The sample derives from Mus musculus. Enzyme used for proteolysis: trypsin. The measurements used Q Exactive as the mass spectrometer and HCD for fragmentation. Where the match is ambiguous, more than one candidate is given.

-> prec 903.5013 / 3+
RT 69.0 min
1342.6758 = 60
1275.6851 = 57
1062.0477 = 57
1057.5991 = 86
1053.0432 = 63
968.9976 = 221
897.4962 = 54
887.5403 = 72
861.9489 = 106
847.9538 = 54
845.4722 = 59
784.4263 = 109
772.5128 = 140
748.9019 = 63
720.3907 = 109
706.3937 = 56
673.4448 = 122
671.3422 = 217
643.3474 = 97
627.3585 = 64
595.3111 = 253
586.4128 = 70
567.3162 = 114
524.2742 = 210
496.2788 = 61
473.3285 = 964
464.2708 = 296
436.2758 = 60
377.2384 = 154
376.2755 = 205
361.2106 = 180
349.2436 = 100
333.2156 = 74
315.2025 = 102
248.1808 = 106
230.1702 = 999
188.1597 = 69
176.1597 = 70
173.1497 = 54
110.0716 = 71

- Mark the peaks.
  {"y1": 376.2755, "y2": 473.3285, "y3": 586.4128, "y4": 673.4448, "y5": 772.5128, "y6": 887.5403, "y16²⁺": 1057.5991, "b1": 377.2384, "b2": 464.2708, "b3": 595.3111, "b7²⁺": 627.3585, "b9²⁺": 720.3907, "b10²⁺": 748.9019, "b12²⁺": 861.9489, "b14²⁺": 968.9976, "b16²⁺": 1062.0477, "b16-H2O²⁺": 1053.0432, "a1": 349.2436, "a2": 436.2758, "a3": 567.3162, "p-H2O³⁺": 897.4962, "PGFK[TMT6plex]GE internal": 845.4722, "cleaved tag": 230.1702}

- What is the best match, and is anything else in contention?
  - [TMT6plex]-FSMPGFK[TMT6plex]GEGPEVDVSLPK[TMT6plex] 99%